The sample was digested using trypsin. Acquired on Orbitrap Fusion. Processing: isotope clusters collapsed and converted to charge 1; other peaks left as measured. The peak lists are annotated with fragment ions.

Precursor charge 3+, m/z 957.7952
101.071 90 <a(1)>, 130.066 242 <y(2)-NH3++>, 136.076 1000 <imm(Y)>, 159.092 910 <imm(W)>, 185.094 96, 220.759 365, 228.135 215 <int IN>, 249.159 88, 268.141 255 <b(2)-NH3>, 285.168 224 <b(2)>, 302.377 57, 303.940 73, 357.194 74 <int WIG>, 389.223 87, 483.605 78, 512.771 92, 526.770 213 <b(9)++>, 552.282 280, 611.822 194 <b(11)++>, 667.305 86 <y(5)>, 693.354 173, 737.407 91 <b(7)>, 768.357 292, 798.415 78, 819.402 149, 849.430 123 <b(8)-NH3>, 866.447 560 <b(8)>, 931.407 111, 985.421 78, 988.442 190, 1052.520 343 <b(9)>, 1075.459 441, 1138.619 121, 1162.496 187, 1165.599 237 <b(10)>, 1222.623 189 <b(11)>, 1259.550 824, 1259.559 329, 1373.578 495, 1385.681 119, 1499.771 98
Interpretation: QRPGQGLEWIGEINPNDGRSNYNEK (90%)
PTMs: none
Chemical formula: C122H187N39O42
Calculated monoisotopic mass: 2870.3696 Da
Order taken from the database: Q1-R2, P3-L7, E12-S20, N21-K25